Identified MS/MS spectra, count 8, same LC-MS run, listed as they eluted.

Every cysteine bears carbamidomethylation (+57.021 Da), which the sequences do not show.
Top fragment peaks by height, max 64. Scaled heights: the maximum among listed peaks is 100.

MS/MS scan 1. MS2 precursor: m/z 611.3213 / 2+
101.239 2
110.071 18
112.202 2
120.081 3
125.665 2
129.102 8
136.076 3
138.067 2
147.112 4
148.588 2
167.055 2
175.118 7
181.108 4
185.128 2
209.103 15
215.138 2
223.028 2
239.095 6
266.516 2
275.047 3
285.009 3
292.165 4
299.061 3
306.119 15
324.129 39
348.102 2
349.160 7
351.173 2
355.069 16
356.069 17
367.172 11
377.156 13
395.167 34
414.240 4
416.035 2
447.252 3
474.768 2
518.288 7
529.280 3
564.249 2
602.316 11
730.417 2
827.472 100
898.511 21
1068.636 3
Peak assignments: 175.118 -> y1 +R | 730.417 -> y7 | 827.472 -> y8 +P | 414.240 -> y8++ | 898.511 -> y9 +A | 518.288 -> y10++ +H | 324.129 -> b3 +EGH | 395.167 -> b4 +A | 306.119 -> b3-H2O | 377.156 -> b4-H2O | 367.172 -> a4 | 602.316 -> parent-H2O++ | 181.108 -> int(HA-CO) | 209.103 -> int(HA) | 110.071 -> H immonium
Sequence: EGHAPGGQLISR
Confidence in the match: 90%
Chemical formula: C51H84N18O17; Calculated monoisotopic mass: 1220.6262 Da; Organism: Marchantia polymorpha; Order not shown by the fragments: E1-G2, G6-S11

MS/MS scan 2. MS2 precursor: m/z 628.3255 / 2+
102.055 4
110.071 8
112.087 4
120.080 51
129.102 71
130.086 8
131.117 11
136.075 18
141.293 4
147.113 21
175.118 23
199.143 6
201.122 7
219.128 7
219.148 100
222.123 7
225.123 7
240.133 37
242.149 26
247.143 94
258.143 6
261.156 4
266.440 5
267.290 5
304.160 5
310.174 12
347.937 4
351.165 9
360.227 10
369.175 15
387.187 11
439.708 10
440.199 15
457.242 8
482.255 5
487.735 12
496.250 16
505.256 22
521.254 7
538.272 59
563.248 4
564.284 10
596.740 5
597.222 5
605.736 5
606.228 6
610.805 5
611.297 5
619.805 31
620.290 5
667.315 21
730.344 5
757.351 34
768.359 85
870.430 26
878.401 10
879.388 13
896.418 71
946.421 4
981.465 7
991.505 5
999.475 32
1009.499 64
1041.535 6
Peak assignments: 175.118 -> y1 +R | 304.160 -> y2 +E | 538.272 -> y4 +PH | 667.315 -> y5 +E | 768.359 -> y6 +T | 896.418 -> y7 +Q | 1009.499 -> y8 +I | 505.256 -> y8++ | 247.143 -> b2 +FV | 360.227 -> b3 +I | 878.401 -> y7-H2O | 879.388 -> y7-NH3 | 439.708 -> y7-H2O++ | 440.199 -> y7-NH3++ | 496.250 -> y8-H2O++ | 219.148 -> a2 | 619.805 -> parent-NH3++ | 242.149 -> int(IQ) | 102.055 -> E immonium | 110.071 -> H immonium | 112.087 -> R-NH3 immonium | 120.080 -> F immonium
Sequence: FVIQTEPHER
Confidence in the match: 99%
Chemical formula: C56H86N16O17; Calculated monoisotopic mass: 1254.6357 Da; Order not shown by the fragments: F1-V2, P7-H8

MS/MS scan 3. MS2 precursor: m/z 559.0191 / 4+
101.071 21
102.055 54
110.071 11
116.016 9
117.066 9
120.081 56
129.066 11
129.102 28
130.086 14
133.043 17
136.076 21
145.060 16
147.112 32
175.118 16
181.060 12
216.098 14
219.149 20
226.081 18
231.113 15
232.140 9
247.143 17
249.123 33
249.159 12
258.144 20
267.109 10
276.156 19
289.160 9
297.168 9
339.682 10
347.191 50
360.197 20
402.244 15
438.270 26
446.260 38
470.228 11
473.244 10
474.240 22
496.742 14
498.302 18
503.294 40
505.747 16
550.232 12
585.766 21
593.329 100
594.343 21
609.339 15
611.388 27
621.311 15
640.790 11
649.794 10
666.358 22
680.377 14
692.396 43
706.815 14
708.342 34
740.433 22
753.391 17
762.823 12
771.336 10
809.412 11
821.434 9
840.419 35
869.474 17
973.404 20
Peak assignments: 147.112 -> y1 +K | 276.156 -> y2 +E | 347.191 -> y3 +A | 446.260 -> y4 +V | 593.329 -> y5 +F | 297.168 -> y5++ | 692.396 -> y6 +V | 821.434 -> y7 +E | 267.109 -> b2 +EH | 470.228 -> b8++ | 505.747 -> b9++ +A | 585.766 -> b10++ +C | 649.794 -> b11++ +Q | 706.815 -> b12++ +N | 771.336 -> b13++ +E | 129.102 -> y1-H2O | 130.086 -> y1-NH3 | 258.144 -> y2-H2O | 496.742 -> b9-H2O++ | 640.790 -> b11-H2O++ | 762.823 -> b13-NH3++ | 102.055 -> a1 | 216.098 -> int(SQ) | 219.149 -> int(VF-CO) | 247.143 -> int(VF) | 101.071 -> Q immonium | 110.071 -> H immonium | 120.081 -> F immonium | 133.043 -> C(cam) immonium
Sequence: EHKDTLSQACQNEVFVAEK
Confidence in the match: 99%
Chemical formula: C94H149N27O34S; Calculated monoisotopic mass: 2232.0481 Da; Organism: Marchantia polymorpha; Order not shown by the fragments: E1-H2, K3-Q8
Another precursor seems to contribute: RIEVLEEEAGNPPPK, charge 3, m/z 559.96; its peaks: 438.270 -> y4 | 498.302 -> b4 | 609.339 -> y6 | 611.388 -> b5 | 740.433 -> b6 | 809.412 -> y8 | 869.474 -> b7

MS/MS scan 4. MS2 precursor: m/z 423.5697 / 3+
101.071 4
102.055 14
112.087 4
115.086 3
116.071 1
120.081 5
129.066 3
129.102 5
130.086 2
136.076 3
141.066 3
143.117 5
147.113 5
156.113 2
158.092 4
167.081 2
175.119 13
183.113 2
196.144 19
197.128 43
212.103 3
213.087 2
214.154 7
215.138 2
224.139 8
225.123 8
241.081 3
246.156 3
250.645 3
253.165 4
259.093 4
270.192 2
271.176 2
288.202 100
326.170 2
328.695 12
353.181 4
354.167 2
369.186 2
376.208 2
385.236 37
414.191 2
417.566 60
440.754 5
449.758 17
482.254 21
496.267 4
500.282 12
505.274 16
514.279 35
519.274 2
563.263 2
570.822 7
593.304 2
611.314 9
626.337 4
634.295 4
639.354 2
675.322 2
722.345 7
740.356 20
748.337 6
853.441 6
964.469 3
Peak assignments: 175.119 -> y1 +R | 288.202 -> y2 +L | 500.282 -> y4 +PD | 250.645 -> y4++ | 328.695 -> y5++ +R | 385.236 -> y6++ +I | 449.758 -> y7++ +E | 514.279 -> y8++ +E | 570.822 -> y9++ +L | 158.092 -> y1-NH3 | 270.192 -> y2-H2O | 271.176 -> y2-NH3 | 639.354 -> y5-NH3 | 440.754 -> y7-H2O++ | 505.274 -> y8-H2O++ | 224.139 -> b2-H2O | 225.123 -> b2-NH3 | 353.181 -> b3-H2O | 354.167 -> b3-NH3 | 376.208 -> b6-H2O++ | 964.469 -> b8-NH3 | 101.071 -> a1 | 214.154 -> a2 | 417.566 -> parent-H2O+++ | 213.087 -> int(PD) | 241.081 -> int(EE-H2O) | 259.093 -> int(EE) | 326.170 -> int(PDL) | 369.186 -> int(RPD) | 102.055 -> E immonium | 112.087 -> R-NH3 immonium
Sequence: QLEEIRPDLR
Confidence in the match: 99%
Chemical formula: C54H93N17O18; Calculated monoisotopic mass: 1267.6884 Da; Order not shown by the fragments: P7-D8

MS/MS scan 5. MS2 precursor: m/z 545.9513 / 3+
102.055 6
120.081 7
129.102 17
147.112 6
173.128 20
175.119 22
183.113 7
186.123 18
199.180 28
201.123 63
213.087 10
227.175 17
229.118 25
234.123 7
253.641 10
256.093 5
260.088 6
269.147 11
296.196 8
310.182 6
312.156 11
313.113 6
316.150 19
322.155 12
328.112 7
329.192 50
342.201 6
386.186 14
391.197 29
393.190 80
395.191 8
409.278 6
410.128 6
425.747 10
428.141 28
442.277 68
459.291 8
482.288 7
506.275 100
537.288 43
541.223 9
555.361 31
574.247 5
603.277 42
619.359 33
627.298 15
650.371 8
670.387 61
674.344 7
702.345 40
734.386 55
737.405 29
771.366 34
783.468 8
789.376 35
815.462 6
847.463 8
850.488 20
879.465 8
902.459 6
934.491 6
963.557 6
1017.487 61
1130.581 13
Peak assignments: 175.119 -> y1 +R | 322.155 -> y2 +M[Oxidation] | 393.190 -> y3 +A | 506.275 -> y4 +I | 253.641 -> y4++ | 619.359 -> y5 +I | 310.182 -> y5++ | 734.386 -> y6 +D | 847.463 -> y7 +L | 391.197 -> b3 +KFD | 603.277 -> b5 +PD | 702.345 -> b6 +V | 789.376 -> b7 +S | 395.191 -> b7++ | 902.459 -> b8 +L | 1017.487 -> b9 +D | 1130.581 -> b10 +I | 329.192 -> y3-CH4SO | 442.277 -> y4-CH4SO | 555.361 -> y5-CH4SO | 670.387 -> y6-CH4SO | 783.468 -> y7-CH4SO | 771.366 -> b7-H2O | 386.186 -> b7-H2O++ | 173.128 -> int(SL-CO) | 183.113 -> int(SL-H2O) | 199.180 -> int(II-CO) | 201.123 -> int(SL) | 213.087 -> int(DP) | 227.175 -> int(II) | 229.118 -> int(LD) | 312.156 -> int(PDV) | 316.150 -> int(SLD) | 328.112 -> int(DPD) | 342.201 -> int(LDI) | 627.298 -> int(PDVSLD) | 120.081 -> F immonium
Sequence: KFDPDVSLDIIAM[Oxidation]R
Confidence in the match: 99%
Chemical formula: C72H118N18O23S; Calculated monoisotopic mass: 1634.8338 Da; Organism: Marchantia polymorpha; Order not shown by the fragments: K1-D3, P4-D5
Another precursor seems to contribute: EGSGDLLILSLPHQR, charge 3, m/z 545.63; its peaks: 537.288 -> y4 | 650.371 -> y5 | 737.405 -> y6 | 850.488 -> y7

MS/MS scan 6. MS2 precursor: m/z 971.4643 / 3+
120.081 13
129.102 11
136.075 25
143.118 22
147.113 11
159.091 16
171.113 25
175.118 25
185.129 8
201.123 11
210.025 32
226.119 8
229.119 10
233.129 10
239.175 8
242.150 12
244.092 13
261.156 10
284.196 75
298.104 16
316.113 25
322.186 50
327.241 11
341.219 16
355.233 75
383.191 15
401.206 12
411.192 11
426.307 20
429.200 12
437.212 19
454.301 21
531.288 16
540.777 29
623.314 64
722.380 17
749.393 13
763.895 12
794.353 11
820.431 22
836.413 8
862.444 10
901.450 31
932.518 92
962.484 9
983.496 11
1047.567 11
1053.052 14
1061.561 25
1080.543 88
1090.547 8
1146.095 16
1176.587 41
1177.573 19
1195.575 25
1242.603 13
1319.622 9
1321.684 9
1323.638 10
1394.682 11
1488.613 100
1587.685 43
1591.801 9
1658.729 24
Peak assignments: 175.118 -> y1 +R | 749.393 -> y6 | 820.431 -> y7 +A | 983.496 -> y8 +Y | 1080.543 -> y9 +P | 540.777 -> y9++ | 1195.575 -> y10 +D | 1323.638 -> y11 +Q | 1394.682 -> y12 +A | 1242.603 -> y21++ | 316.113 -> b3 +EAD | 429.200 -> b4 +I | 1177.573 -> y10-H2O | 298.104 -> b3-H2O | 411.192 -> b4-H2O | 401.206 -> a4 | 355.233 -> int(ILQ) | 120.081 -> F immonium | 136.075 -> Y immonium
Sequence: EADILQTVYHNAYAQDPYAQEFGIR
Confidence in the match: 90%
Chemical formula: C131H190N34O42; Calculated monoisotopic mass: 2911.3777 Da; Order not shown by the fragments: E1-D3, L5-Y13, Q20-I24

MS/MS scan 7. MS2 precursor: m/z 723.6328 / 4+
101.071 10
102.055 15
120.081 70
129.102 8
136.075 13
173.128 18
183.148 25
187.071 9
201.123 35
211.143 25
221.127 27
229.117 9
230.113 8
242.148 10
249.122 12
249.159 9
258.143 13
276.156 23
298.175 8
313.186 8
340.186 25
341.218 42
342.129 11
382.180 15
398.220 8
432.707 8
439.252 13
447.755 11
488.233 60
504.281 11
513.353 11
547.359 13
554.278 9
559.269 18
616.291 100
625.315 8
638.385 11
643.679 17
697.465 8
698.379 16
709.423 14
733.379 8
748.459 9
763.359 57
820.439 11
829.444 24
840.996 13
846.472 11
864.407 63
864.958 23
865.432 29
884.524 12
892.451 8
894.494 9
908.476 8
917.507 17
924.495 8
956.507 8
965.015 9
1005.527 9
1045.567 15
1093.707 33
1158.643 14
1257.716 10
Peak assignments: 276.156 -> y2 +EK | 488.233 -> y4 +PD | 559.269 -> y5 +A | 616.291 -> y6 +G | 763.359 -> y7 +F | 382.180 -> y7++ | 864.407 -> y8 +T | 432.707 -> y8++ | 201.123 -> b2 +IS | 298.175 -> b3 +P | 924.495 -> b9 | 965.015 -> b19++ | 129.102 -> y1-H2O | 258.143 -> y2-H2O | 173.128 -> a2 | 183.148 -> int(PL-CO) | 187.071 -> int(DA) | 211.143 -> int(PL) | 221.127 -> int(TF-CO) | 229.117 -> int(EV) | 249.122 -> int(TF) | 340.186 -> int(PLE) | 342.129 -> int(PDE) | 439.252 -> int(PLEV) | 554.278 -> int(PLEVD) | 625.315 -> int(PLEVDA) | 102.055 -> E immonium | 120.081 -> F immonium
Sequence: ISPLEVDAVLLAHPSVSEAVTFGAPDEK
Confidence in the match: 90%
Chemical formula: C130H207N31O43; Calculated monoisotopic mass: 2890.4964 Da; Organism: Marchantia polymorpha; Order not shown by the fragments: I1-S2, L4-V9, L10-A19, P25-D26, E27-K28

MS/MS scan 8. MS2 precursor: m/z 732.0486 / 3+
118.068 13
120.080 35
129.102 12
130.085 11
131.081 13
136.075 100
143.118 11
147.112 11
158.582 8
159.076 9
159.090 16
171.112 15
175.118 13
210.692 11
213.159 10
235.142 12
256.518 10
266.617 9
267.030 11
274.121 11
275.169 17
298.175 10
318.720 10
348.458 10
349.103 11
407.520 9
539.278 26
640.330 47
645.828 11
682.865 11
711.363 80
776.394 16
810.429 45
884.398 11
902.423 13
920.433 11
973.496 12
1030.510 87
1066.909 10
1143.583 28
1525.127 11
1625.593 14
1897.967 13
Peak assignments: 147.112 -> y1 +K | 275.169 -> y3 +GA | 539.278 -> y5 +TY | 640.330 -> y6 +T | 711.363 -> y7 +A | 810.429 -> y8 +V | 973.496 -> y9 +Y | 1030.510 -> y10 +G | 1143.583 -> y11 +L | 159.076 -> b2 +AS | 129.102 -> y1-H2O | 130.085 -> y1-NH3 | 920.433 -> b9-H2O | 131.081 -> a2 | 143.118 -> int(LG-CO) | 171.112 -> int(LG) | 120.080 -> F immonium | 136.075 -> Y immonium
Sequence: ASTDTFITTILGYVATTYGAK
Confidence in the match: 99%
Chemical formula: C100H156N22O33; Calculated monoisotopic mass: 2193.1205 Da; Organism: Marchantia polymorpha; Order not shown by the fragments: A1-S2, T3-I10, T17-Y18, G19-A20

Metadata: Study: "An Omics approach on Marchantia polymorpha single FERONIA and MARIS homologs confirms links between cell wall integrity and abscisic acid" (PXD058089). The sample material stems from Marchantia polymorpha. The study compares Marchantia polymorpha knock-down mutants of the FERONIA homolog (Mpfer-1) and the MARIS homolog (Mpmri-1) with wild-type Tak-1 and Tak-2 by transcriptomics and proteomics. It asks how these cell wall integrity components regulate defense and abscisic acid responses. Thalli with rhizoids ground, urea/DTT extraction, chloroform-methanol precipitation, trypsin digest; pooled library SCX StageTip fractionation; EASY-nLC 1200 C18 nanoLC, Q Exactive Plus, data-dependent Top15 HCD. Sample details: run type: fraction series; material: thallus with rhizoids; pooled conditions: Tak-1, Tak-2, Mpfer-1, Mpmri-1; extract: strong cation exchange fractionation; fraction: SCX fraction 8. The proteins underwent trypsin digestion. Spectra were recorded on Q Exactive Plus using HCD fragmentation.